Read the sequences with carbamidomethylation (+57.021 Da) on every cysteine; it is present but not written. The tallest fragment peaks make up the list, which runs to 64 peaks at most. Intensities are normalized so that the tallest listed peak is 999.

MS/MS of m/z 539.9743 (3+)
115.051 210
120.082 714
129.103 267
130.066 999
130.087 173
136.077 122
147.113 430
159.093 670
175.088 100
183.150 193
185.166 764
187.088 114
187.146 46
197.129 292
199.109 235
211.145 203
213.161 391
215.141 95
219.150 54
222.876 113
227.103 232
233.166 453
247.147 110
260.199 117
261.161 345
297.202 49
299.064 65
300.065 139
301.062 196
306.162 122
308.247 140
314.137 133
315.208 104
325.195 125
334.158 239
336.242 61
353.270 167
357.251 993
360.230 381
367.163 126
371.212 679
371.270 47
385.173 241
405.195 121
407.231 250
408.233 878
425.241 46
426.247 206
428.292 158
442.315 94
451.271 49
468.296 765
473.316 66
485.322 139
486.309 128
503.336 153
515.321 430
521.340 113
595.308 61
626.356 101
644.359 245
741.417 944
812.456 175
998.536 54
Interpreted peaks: 147.113: y(1) +K; 260.199: y(2) +L; 357.251: y(3) +P; 428.292: y(4) +A; 515.321: y(5) +S; 644.359: y(6) +E; 741.417: y(7) +P; 371.212: y(7)(2+); 812.456: y(8) +A; 998.536: y(9) +W; 213.161: b(2) +LV; 360.230: b(3) +F; 473.316: b(4) +I; 129.103: y(1)-H2O; 130.087: y(1)-NH3; 626.356: y(6)-H2O; 185.166: a(2); 183.150: int. PL-CO; 199.109: int. PE-CO; 211.145: int. PL; 219.150: int. VF-CO; 227.103: int. PE; 233.166: int. FI-CO; 247.147: int. VF; 261.161: int. FI; 306.162: int. FW-CO; 314.137: int. PES; 334.158: int. FW; 385.173: int. APES; 405.195: int. FWA; 408.233: int. FIF; 595.308: int. PESAPL; 120.082: Imm-F; 159.093: Imm-W
Call: LVFIFWAPESAPLK
ID confidence: near certain, 99%
Matched intensity: 68%; Cleavages seen: 12 of 13

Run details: organism=Homo sapiens. Sample conditions: material: liver tissue; method: LC-MS/MS, Q Exactive HF. Fragmentation method: HCD.